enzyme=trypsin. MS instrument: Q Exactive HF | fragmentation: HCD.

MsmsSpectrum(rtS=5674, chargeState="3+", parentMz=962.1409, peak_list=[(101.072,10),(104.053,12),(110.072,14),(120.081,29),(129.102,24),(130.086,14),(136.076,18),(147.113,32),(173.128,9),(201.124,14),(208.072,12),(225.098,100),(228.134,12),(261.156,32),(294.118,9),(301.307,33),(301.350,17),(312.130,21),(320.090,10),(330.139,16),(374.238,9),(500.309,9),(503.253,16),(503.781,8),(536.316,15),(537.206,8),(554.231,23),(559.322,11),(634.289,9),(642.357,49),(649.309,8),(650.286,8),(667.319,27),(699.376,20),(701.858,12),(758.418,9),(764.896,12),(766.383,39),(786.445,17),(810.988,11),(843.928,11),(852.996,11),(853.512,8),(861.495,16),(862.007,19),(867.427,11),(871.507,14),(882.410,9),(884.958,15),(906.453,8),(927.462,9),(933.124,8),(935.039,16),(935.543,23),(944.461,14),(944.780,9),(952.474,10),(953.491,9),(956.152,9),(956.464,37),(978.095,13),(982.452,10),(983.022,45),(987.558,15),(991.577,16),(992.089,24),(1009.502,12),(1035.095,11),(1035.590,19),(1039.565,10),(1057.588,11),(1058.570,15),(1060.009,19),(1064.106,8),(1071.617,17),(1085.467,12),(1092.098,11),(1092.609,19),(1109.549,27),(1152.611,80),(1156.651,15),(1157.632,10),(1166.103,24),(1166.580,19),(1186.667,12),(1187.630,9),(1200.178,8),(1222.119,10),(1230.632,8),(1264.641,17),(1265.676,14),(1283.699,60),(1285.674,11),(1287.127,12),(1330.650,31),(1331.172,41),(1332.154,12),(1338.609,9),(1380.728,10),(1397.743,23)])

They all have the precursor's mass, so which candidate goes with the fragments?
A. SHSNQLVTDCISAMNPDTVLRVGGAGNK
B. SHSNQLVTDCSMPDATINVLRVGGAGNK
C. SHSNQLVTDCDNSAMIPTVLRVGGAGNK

The answer is SHSNQLVTDCISAMNPDTVLRVGGAGNK, option A.

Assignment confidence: 0.99
Assigned peaks:
- 147.113: y1
- 261.156: y2
- 503.253: y6
- 758.418: y8
- 871.507: y9
- 1071.617: y11
- 536.316: y11^2+
- 1186.667: y12
- 1283.699: y13
- 642.357: y13^2+
- 1397.743: y14
- 699.376: y14^2+
- 764.896: y15^2+
- 843.928: y17^2+
- 1009.502: y20^2+
- 1060.009: y21^2+
- 1109.549: y22^2+
- 1166.103: y23^2+
- 1287.127: y25^2+
- 1330.650: y26^2+
- 933.124: y27^3+
- 225.098: b2
- 312.130: b3
- 554.231: b5
- 667.319: b6
- 766.383: b7
- 867.427: b8
- 982.452: b9
- 1085.467: b10
- 129.102: y1-18
- 130.086: y1-17
- 1265.676: y13-18
- 1380.728: y14-17
- 294.118: b3-18
- 537.206: b5-17
- 649.309: b6-18
- 650.286: b6-17
- 634.289: b12-18^2+
- 1338.609: b13-18
- 956.152: p-18^3+
- 956.464: p-17^3+
- 173.128: VT-28 internal
- 201.124: VT internal
- 320.090: TDC internal
- 330.139: SNQ internal
- 101.072: imm(Q)
- 104.053: imm(M)
- 110.072: imm(H)